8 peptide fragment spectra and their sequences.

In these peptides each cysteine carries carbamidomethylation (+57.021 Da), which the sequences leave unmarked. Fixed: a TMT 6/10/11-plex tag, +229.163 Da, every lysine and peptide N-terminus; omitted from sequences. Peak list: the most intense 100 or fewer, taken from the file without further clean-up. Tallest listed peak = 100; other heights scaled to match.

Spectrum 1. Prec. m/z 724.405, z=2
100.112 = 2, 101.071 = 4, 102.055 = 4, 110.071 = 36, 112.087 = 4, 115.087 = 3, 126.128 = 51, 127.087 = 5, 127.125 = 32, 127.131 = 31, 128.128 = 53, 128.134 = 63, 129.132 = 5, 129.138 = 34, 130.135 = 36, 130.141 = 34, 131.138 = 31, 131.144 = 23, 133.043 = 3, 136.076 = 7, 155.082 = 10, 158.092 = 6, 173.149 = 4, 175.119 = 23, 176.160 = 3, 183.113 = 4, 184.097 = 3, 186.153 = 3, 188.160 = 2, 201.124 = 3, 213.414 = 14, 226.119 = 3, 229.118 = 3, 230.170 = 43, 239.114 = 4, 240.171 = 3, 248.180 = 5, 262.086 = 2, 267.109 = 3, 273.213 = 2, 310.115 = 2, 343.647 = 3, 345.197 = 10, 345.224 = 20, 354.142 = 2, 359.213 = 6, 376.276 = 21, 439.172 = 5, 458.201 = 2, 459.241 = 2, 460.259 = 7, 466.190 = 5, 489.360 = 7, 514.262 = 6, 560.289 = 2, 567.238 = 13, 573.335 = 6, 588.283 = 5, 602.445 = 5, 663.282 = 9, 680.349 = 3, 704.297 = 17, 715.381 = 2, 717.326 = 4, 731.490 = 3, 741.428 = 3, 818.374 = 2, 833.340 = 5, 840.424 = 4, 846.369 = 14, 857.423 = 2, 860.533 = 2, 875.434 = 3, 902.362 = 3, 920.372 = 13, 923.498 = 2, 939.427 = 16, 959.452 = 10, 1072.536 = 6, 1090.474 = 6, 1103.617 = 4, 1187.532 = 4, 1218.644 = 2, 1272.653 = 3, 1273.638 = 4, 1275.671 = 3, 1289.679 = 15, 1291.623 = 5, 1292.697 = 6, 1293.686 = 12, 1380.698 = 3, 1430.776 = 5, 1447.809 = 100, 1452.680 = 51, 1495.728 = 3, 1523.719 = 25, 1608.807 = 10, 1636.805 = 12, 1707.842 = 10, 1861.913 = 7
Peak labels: 376.276 y1+, 489.360 y2+, 602.445 y3+, 731.490 y4+, 860.533 y5+, 1103.617 y7+, 345.197 b1+, 459.241 b2+, 588.283 b3+, 717.326 b4+, 846.369 b5+, 959.452 b6+, 1072.536 b7+, 560.289 a3+, 818.374 a5+, 1447.809 p+, 102.055 E immonium, 230.170 cleaved tag, 126.128 reporter ion, 127.125 reporter ion, 127.131 reporter ion, 128.128 reporter ion, 128.134 reporter ion, 129.132 reporter ion, 129.138 reporter ion, 130.135 reporter ion, 130.141 reporter ion, 131.138 reporter ion, 131.144 reporter ion
Leading candidate: DNEEELLK (0.90)
Mods: only the fixed ones; Source protein: Isoform 3 of Dystonin (DST, Q03001-3); Protein positions: 1282-1289

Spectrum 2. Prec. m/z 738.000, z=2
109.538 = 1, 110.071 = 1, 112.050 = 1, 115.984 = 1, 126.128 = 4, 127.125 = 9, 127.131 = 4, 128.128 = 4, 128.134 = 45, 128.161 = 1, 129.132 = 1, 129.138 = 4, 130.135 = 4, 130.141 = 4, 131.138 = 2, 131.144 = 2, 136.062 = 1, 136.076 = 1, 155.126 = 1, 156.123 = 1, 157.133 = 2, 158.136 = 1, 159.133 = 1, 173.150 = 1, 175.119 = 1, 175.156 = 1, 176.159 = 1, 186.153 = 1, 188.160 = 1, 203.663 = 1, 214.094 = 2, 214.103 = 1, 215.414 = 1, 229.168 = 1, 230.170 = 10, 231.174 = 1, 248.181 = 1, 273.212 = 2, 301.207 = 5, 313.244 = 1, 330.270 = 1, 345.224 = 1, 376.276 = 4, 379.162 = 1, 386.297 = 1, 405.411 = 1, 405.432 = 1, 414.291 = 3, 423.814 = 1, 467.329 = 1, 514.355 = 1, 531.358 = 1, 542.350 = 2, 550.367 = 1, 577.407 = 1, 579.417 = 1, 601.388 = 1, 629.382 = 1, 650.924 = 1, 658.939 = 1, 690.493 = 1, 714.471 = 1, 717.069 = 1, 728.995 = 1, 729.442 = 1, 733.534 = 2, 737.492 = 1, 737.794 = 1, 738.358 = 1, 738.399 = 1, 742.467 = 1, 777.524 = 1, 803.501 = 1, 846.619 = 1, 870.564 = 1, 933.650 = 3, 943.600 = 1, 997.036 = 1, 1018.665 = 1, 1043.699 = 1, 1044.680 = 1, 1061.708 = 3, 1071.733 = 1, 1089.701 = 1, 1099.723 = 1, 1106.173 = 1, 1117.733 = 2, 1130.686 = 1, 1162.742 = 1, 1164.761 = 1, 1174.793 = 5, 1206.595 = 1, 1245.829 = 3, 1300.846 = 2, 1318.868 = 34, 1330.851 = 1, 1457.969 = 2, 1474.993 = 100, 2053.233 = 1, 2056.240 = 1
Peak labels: 376.276 y1+, 733.534 y2+, 846.619 y3+, 933.650 y4+, 467.329 y4++, 1061.708 y5+, 531.358 y5++, 1174.793 y6+, 301.207 b1+, 414.291 b2+, 542.350 b3+, 629.382 b4+, 742.467 b5+, 1099.723 b6+, 550.367 b6++, 1043.699 y5-H2O+, 1044.680 y5-NH3+, 273.212 a1+, 386.297 a2+, 514.355 a3+, 601.388 a4+, 714.471 a5+, 1071.733 a6+, 728.995 p-H2O++, 1474.993 p+, 230.170 cleaved tag, 126.128 reporter ion, 127.125 reporter ion, 127.131 reporter ion, 128.128 reporter ion, 128.134 reporter ion, 129.132 reporter ion, 129.138 reporter ion, 130.135 reporter ion, 130.141 reporter ion, 131.138 reporter ion, 131.144 reporter ion, 231.174 cleaved tag M+1
Leading candidate: AIQSLKK (0.99)
Mods: only the fixed ones

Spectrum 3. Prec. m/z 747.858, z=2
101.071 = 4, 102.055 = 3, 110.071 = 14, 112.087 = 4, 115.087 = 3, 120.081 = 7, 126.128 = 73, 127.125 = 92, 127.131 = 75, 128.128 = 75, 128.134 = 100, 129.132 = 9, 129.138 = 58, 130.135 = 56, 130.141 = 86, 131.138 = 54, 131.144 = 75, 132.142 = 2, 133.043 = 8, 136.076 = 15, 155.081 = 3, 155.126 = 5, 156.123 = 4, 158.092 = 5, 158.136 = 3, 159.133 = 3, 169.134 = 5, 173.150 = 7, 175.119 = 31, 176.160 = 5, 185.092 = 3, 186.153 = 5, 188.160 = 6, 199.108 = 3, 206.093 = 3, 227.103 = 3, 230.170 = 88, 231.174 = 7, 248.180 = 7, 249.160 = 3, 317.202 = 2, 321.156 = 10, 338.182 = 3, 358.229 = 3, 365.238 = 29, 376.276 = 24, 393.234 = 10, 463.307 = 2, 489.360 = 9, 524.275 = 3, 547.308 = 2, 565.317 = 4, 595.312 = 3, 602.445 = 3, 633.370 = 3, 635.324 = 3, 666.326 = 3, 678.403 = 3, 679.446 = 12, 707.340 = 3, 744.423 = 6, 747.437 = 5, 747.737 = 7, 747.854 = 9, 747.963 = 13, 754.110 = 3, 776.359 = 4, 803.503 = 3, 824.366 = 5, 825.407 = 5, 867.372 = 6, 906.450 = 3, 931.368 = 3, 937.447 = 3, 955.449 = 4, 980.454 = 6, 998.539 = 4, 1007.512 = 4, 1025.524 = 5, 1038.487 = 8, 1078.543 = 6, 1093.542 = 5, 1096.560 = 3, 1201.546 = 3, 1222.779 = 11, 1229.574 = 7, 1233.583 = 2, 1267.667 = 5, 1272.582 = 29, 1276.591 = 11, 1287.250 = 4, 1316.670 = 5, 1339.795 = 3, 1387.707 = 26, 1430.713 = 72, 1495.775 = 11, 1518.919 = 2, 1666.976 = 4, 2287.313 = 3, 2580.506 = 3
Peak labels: 175.119 y1+, 338.182 y2+, 955.449 y7+, 393.234 b1+, 931.368 b5+, 158.092 y1-NH3+, 321.156 y2-NH3+, 1038.487 y8-CH4SO+, 547.308 b3-CH4SO+, 707.340 b4-CH4SO+, 867.372 b5-CH4SO+, 980.454 b6-CH4SO+, 1093.542 b7-CH4SO+, 365.238 a1+, 747.854 p++, 112.087 R-NH3 immonium, 133.043 C(cam) immonium, 136.076 Y immonium, 230.170 cleaved tag, 126.128 reporter ion, 127.125 reporter ion, 127.131 reporter ion, 128.128 reporter ion, 128.134 reporter ion, 129.132 reporter ion, 129.138 reporter ion, 130.135 reporter ion, 130.141 reporter ion, 131.138 reporter ion, 131.144 reporter ion, 132.142 reporter ion M+1, 231.174 cleaved tag M+1
Leading candidate: YM(ox)ACCLLYR (0.99)
Mods: oxidation on M2

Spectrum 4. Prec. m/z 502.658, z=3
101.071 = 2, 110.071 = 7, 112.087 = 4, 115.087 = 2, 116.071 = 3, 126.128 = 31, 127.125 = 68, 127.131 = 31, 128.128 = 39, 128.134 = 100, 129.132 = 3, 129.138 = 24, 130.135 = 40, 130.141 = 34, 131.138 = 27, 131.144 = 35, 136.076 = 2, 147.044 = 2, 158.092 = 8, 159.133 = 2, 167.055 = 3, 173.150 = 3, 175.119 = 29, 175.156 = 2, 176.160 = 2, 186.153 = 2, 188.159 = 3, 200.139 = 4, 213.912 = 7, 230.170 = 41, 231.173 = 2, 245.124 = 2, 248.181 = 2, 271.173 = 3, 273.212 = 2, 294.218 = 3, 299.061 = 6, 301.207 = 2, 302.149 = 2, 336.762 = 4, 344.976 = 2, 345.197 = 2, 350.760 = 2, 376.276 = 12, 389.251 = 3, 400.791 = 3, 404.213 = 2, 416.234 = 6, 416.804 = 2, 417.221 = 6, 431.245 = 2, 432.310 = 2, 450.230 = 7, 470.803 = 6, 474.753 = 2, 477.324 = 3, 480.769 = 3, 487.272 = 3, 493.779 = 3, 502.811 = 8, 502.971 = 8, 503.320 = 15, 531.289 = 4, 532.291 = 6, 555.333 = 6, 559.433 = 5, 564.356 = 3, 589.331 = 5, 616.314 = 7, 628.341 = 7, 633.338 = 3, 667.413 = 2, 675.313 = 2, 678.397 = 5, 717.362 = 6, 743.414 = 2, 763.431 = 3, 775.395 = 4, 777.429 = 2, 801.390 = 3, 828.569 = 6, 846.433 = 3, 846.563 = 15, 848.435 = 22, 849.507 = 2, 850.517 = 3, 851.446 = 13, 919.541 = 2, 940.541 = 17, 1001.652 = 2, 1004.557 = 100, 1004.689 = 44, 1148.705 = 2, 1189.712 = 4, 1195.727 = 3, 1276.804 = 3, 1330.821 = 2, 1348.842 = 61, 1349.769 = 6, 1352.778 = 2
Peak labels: 376.276 y1+, 477.324 y2+, 564.356 y3+, 678.397 y4+, 919.541 y6+, 294.218 b1++, 350.760 b2++, 828.569 b3+, 559.433 a1+, 101.071 Q immonium, 230.170 cleaved tag, 126.128 reporter ion, 127.125 reporter ion, 127.131 reporter ion, 128.128 reporter ion, 128.134 reporter ion, 129.132 reporter ion, 129.138 reporter ion, 130.135 reporter ion, 130.141 reporter ion, 131.138 reporter ion, 131.144 reporter ion, 231.173 cleaved tag M+1
Leading candidate: KLQNSTK (0.90)
Mods: only the fixed ones; Source protein: Alanyl-tRNA editing protein Aarsd1 (AARSD1, Q9BTE6); Protein positions: 277-283

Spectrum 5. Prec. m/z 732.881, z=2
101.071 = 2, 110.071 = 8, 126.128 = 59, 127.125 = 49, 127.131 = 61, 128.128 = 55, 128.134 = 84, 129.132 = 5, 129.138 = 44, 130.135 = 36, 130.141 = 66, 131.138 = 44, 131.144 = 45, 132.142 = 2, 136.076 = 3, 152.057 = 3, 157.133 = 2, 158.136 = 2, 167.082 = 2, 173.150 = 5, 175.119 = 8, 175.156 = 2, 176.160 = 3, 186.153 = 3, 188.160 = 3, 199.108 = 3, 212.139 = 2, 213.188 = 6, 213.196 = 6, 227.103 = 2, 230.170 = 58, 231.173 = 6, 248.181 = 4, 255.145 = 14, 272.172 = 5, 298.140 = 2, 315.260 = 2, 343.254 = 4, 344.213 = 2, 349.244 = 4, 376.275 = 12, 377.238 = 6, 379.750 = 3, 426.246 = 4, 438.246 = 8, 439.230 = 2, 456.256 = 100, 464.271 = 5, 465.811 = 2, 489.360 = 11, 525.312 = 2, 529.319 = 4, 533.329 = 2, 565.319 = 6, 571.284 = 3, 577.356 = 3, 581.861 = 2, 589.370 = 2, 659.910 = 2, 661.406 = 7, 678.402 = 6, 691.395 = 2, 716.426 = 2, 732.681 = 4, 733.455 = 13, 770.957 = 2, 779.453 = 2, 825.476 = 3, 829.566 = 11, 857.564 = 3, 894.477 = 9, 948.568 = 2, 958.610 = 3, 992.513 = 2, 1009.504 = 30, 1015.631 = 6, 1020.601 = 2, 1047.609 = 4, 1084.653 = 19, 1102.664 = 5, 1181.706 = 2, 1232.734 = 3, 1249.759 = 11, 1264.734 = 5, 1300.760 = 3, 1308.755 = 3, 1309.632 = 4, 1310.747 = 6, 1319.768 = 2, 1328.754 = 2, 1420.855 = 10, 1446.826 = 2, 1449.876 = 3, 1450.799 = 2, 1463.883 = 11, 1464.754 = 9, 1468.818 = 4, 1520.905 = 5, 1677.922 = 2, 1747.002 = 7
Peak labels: 175.119 y1+, 272.172 y2+, 456.256 y4+, 571.284 y5+, 377.238 b1+, 464.271 b2+, 565.319 b3+, 678.402 b4+, 779.453 b5+, 894.477 b6+, 1009.504 b7+, 255.145 y2-NH3+, 438.246 y4-H2O+, 439.230 y4-NH3+, 349.244 a1+, 1464.754 p+, 230.170 cleaved tag, 126.128 reporter ion, 127.125 reporter ion, 127.131 reporter ion, 128.128 reporter ion, 128.134 reporter ion, 129.132 reporter ion, 129.138 reporter ion, 130.135 reporter ion, 130.141 reporter ion, 131.138 reporter ion, 131.144 reporter ion, 132.142 reporter ion M+1, 231.173 cleaved tag M+1
Leading candidate: FSTLTDDPSPR (0.99)
Mods: only the fixed ones; Source protein: GTPase-activating protein and VPS9 domain-containing protein 1 (GAPVD1, Q14C86); Protein positions: 1011-1021

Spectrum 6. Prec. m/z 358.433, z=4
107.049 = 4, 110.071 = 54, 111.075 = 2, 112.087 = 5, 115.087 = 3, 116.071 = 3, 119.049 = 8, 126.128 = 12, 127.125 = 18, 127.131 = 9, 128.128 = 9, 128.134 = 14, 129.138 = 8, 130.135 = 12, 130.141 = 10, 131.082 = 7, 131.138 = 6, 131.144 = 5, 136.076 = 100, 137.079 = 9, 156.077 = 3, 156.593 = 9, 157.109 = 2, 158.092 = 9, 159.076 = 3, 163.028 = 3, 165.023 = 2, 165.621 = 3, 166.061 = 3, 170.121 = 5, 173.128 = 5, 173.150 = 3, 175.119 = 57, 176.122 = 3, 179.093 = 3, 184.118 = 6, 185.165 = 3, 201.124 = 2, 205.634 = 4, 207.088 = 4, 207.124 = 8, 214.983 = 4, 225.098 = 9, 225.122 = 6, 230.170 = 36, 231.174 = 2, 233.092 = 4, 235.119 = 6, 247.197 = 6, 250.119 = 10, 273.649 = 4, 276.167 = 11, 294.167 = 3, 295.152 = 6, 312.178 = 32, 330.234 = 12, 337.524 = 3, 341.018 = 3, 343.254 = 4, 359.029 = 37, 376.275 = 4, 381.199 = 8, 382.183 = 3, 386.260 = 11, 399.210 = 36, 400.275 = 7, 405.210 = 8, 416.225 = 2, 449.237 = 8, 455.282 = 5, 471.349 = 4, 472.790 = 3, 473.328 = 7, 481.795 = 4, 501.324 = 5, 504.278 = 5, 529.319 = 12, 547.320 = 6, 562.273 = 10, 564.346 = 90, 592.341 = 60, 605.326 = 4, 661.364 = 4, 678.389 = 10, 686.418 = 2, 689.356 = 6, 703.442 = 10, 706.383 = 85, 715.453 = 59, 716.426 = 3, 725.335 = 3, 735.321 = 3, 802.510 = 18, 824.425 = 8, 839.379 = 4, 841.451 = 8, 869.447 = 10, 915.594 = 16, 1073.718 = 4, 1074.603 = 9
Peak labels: 175.119 y1+, 312.178 y2+, 156.593 y2++, 399.210 y3+, 562.273 y4+, 725.335 y5+, 839.379 y6+, 455.282 b2+, 592.341 b3+, 706.383 b4+, 869.447 b5+, 157.109 y1-H2O+, 158.092 y1-NH3+, 294.167 y2-H2O+, 295.152 y2-NH3+, 381.199 y3-H2O+, 382.183 y3-NH3+, 689.356 b4-NH3+, 330.234 a1+, 564.346 a3+, 678.389 a4+, 841.451 a5+, 207.088 internal SH-H2O, 207.124 internal PH-CO, 225.098 internal SH, 235.119 internal PH, 110.071 H immonium, 112.087 R-NH3 immonium, 136.076 Y immonium, 230.170 cleaved tag, 126.128 reporter ion, 127.125 reporter ion, 127.131 reporter ion, 128.128 reporter ion, 128.134 reporter ion, 129.138 reporter ion, 130.135 reporter ion, 130.141 reporter ion, 131.138 reporter ion, 131.144 reporter ion, 111.075 H immonium M+1, 137.079 Y immonium M+1, 176.122 y1+ M+1, 231.174 cleaved tag M+1
Leading candidate: QPHNYYSHR (0.99)
Mods: only the fixed ones; Source protein: Laminin subunit beta-3 (LAMB3, Q13751); Protein positions: 73-81

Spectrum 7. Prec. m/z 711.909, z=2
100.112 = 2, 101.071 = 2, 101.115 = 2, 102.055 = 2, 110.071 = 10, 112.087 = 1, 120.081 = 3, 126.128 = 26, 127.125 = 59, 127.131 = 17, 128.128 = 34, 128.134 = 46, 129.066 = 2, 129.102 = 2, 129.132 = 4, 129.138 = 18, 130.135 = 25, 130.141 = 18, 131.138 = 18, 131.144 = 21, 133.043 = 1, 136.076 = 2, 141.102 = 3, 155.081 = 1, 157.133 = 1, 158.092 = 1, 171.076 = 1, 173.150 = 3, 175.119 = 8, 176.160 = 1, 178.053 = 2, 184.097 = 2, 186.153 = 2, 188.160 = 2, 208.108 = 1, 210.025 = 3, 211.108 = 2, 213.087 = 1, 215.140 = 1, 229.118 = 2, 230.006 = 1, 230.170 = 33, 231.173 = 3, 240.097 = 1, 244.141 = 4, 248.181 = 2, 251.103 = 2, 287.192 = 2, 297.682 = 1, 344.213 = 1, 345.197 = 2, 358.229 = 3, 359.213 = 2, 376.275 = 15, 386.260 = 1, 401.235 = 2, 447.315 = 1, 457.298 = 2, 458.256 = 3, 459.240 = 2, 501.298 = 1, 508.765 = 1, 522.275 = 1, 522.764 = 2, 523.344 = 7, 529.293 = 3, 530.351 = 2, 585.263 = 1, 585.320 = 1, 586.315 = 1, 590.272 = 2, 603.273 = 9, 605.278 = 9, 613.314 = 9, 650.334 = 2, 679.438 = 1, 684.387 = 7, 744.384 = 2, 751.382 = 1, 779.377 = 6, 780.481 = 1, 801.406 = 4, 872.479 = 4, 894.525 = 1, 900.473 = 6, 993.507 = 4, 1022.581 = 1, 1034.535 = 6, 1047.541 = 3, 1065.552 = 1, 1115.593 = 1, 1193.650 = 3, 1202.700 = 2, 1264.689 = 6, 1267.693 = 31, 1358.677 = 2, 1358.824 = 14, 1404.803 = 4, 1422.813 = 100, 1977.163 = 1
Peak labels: 376.275 y1+, 523.344 y2+, 679.438 y4+, 780.481 y5+, 894.525 y7+, 1022.581 y9+, 287.192 b1+, 344.213 b2+, 401.235 b3+, 458.256 b4+, 529.293 b5+, 586.315 b6+, 744.384 b8+, 801.406 b9+, 900.473 b10+, 1047.541 b11+, 501.298 a5+, 872.479 a10+, 1422.813 p+, 120.081 F immonium, 230.170 cleaved tag, 126.128 reporter ion, 127.125 reporter ion, 127.131 reporter ion, 128.128 reporter ion, 128.134 reporter ion, 129.132 reporter ion, 129.138 reporter ion, 130.135 reporter ion, 130.141 reporter ion, 131.138 reporter ion, 131.144 reporter ion, 231.173 cleaved tag M+1
Leading candidate: GGGGAGGTGVFK (0.90)
Mods: only the fixed ones; Source protein: Dedicator of cytokinesis protein 10 (DOCK10, Q96BY6); Protein positions: 173-184

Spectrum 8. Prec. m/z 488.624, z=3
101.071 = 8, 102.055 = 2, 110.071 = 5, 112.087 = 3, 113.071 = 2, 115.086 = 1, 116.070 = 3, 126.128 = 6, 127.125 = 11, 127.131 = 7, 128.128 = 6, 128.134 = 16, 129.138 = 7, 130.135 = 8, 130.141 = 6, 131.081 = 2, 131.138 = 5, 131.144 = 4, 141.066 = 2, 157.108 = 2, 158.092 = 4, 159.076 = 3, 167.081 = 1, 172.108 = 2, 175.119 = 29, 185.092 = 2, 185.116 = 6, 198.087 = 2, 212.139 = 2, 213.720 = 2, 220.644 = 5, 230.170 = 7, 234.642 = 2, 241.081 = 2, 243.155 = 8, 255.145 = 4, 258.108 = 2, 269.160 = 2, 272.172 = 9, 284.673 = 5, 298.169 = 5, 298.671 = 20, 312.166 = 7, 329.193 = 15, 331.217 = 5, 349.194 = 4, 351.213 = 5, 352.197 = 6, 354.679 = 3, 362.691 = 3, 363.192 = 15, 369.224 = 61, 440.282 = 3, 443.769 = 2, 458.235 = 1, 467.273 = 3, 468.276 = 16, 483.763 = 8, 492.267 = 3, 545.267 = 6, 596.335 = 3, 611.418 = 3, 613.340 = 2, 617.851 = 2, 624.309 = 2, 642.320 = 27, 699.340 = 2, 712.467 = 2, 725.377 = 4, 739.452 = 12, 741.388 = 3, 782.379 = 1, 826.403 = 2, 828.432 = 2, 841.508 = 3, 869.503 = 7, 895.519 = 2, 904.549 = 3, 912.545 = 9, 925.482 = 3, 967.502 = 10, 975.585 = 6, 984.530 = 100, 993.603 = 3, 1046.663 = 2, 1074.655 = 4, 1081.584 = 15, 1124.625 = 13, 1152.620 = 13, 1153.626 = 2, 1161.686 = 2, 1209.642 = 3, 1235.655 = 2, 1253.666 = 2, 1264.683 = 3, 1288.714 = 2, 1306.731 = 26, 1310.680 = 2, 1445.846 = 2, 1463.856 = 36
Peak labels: 175.119 y1+, 331.217 b1+, 904.549 b4+, 975.585 b5+, 1074.655 b6+, 1161.686 b7+, 157.108 y1-H2O+, 158.092 y1-NH3+, 443.769 b4-H2O++, 1046.663 a6+, 1463.856 p+, 101.071 Q immonium, 102.055 E immonium, 112.087 R-NH3 immonium, 230.170 cleaved tag, 126.128 reporter ion, 127.125 reporter ion, 127.131 reporter ion, 128.128 reporter ion, 128.134 reporter ion, 129.138 reporter ion, 130.135 reporter ion, 130.141 reporter ion, 131.138 reporter ion, 131.144 reporter ion
Leading candidate: TSKEAVSQR (0.90)
Mods: only the fixed ones; Source protein: AP-2 complex subunit alpha-2 (AP2A2, O94973); Protein positions: 922-930

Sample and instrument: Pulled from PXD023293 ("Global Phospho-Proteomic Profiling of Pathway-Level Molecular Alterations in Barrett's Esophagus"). Sample organism: Homo sapiens. Protein cleavage by trypsin. Spectra were acquired on Q Exactive HF-X. Note that fragments of known charge are reported as if singly charged.